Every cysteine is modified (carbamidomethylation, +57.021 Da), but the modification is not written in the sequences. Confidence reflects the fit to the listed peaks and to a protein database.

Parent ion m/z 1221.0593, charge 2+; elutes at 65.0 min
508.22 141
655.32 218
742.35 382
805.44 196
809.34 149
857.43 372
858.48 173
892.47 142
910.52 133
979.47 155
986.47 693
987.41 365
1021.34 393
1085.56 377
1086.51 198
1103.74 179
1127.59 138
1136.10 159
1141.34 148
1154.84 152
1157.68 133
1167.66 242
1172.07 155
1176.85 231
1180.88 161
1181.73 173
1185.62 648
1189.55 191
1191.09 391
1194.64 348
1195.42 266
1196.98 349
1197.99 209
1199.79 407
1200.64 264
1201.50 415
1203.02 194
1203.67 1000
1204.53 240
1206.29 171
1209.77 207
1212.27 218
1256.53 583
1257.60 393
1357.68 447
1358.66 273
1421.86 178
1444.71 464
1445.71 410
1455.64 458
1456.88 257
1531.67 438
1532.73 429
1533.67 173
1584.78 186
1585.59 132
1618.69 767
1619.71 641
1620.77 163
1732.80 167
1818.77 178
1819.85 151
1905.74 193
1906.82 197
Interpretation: VATTYSSLSSSTGNVEDSFEGFR
Match confidence: almost certain
Modified residues: none
Calculated mass: 2440.1030 Da
Mass error: +0.4 ppm
Bonds covered: 13 of 22
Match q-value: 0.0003
Species: Homo sapiens
Precursor neutral mass: 2440.104 Da
Order not shown by the fragments: V1-A2, T3-S6, S7-L8, G13-N14, E20-R23
Matched peaks: 508.22 [y4]; 655.32 [y5]; 742.35 [y6]; 805.44 [b8-H2O]; 857.43 [y7]; 858.48 [y7 13C]; 892.47 [b9-H2O]; 910.52 [b9]; 979.47 [b10-H2O]; 986.47 [y8]; 987.41 [y8 13C]; 1085.56 [y9]; 1086.51 [y9 13C]; 1136.10 [y21 2+]; 1167.66 [b12-H2O]; 1185.62 [b12]; 1212.27 [prec-H2O 2+]; 1256.53 [y11]; 1257.60 [y11 13C]; 1357.68 [y12]; 1358.66 [y12 13C]; 1444.71 [y13]; 1445.71 [y13 13C]; 1455.64 [b15]; 1531.67 [y14]; 1532.73 [y14 13C]; 1584.78 [b16]; 1585.59 [b16 13C]; 1618.69 [y15]; 1619.71 [y15 13C]; 1818.77 [y17]; 1819.85 [y17 13C]

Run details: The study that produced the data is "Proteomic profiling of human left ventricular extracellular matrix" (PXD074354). The biological source of the sample is Homo sapiens. The peptides result from digestion with trypsin. Tandem mass spectra were obtained on LTQ Orbitrap by means of CID fragmentation. Expect fragment mass errors of up to 0.5 m/z.